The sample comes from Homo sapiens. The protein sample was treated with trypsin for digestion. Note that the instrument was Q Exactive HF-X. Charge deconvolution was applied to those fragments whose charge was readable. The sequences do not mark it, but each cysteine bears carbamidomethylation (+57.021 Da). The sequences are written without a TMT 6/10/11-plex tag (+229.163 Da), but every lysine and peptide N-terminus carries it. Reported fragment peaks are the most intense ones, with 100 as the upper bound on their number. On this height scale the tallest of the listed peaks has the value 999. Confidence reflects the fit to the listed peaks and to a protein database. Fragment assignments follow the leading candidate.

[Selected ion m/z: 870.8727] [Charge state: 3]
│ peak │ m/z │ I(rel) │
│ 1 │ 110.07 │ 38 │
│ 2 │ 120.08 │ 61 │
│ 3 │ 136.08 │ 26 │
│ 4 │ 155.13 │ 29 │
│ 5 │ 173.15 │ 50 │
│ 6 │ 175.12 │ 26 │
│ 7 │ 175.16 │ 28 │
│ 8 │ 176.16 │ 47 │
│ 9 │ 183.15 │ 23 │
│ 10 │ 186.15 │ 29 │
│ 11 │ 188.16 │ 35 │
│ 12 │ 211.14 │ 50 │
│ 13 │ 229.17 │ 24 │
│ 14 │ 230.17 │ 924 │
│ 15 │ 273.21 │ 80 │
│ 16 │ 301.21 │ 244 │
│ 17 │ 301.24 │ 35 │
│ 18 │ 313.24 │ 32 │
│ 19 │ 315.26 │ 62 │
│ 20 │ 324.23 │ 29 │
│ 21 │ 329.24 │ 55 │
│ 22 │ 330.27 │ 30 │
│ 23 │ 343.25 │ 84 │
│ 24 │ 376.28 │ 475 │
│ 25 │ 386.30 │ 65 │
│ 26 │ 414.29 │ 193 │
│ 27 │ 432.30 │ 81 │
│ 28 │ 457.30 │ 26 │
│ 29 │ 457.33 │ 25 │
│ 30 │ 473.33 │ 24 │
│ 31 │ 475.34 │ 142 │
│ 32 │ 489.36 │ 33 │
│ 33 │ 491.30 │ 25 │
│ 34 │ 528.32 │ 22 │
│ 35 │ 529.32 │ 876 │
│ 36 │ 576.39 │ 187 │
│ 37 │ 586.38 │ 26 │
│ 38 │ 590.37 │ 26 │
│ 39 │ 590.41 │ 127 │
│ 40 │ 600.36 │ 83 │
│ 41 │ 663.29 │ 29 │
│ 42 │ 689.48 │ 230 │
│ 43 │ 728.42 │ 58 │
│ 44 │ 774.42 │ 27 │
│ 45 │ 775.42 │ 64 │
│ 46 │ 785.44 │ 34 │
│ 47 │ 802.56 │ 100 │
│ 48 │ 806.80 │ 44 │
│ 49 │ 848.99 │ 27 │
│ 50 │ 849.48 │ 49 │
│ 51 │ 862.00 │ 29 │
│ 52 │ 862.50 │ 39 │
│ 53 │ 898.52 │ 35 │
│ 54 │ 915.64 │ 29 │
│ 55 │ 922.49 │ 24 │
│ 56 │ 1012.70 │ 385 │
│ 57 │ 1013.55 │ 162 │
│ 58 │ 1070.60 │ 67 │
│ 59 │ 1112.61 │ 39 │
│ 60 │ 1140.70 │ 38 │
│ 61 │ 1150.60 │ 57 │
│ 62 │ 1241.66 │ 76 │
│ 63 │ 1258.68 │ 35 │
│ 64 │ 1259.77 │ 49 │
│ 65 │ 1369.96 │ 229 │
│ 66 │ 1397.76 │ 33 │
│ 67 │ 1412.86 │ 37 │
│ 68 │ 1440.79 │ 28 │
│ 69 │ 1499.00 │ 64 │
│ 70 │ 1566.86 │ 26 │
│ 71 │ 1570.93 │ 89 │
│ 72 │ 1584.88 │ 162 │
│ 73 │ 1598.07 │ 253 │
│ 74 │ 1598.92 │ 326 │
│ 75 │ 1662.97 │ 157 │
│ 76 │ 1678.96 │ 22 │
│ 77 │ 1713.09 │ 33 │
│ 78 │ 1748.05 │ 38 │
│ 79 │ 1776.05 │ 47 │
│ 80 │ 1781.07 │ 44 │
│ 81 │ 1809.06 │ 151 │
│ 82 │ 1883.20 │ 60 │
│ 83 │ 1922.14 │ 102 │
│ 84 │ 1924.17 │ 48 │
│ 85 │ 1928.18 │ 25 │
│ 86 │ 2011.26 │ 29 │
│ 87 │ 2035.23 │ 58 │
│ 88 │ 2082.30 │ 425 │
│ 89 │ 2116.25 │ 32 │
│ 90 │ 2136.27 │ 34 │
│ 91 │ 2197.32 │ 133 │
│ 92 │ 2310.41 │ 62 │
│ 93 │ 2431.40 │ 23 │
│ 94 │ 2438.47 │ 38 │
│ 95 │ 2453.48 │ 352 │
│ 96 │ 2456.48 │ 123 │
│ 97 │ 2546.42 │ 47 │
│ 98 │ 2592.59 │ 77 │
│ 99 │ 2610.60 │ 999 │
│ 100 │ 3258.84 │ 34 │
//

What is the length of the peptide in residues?
Residue count: 18.

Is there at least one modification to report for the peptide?
Yes, this peptide has deamidation on N3.

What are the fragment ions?
y1 376.28; y2 475.34; y3 576.39; y4 689.48; y5 802.56; y6 915.64; y7 1012.70; y8 1369.96; y9 1499.00; y10 1598.07; y11 1713.09; y13 1883.20; y14 2011.26; y15 2082.30; y16 2197.32; y17 2310.41; b1 301.21; b2 414.29; b3 529.32; b4 600.36; b5 728.42; b6 785.44; b7 898.52; b8 1013.55; b9 1112.61; b10 1241.66; b11 1598.92; b13 1809.06; b14 1922.14; b15 2035.23; b16 2136.27; y2-H2O 457.33; a1 273.21; a2 386.30; a11 1570.93; a13 1781.07; prec 2610.60; int(PL-CO) 183.15; int(PL) 211.14; int(PLI) 324.23; int(VEK) 586.38; tag ion 230.17

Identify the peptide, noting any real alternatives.
ALN(deam)AQGLDVEKPLILTVK, 0.99

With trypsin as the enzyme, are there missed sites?
The peptide contains none.

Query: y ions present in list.
y1, y2, y3, y4, y5, y6, y7, y8, y9, y10, y11, y13, y14, y15, y16 and y17.

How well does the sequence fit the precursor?
The theoretical m/z is 870.8732, which gives an error of -0.5 ppm.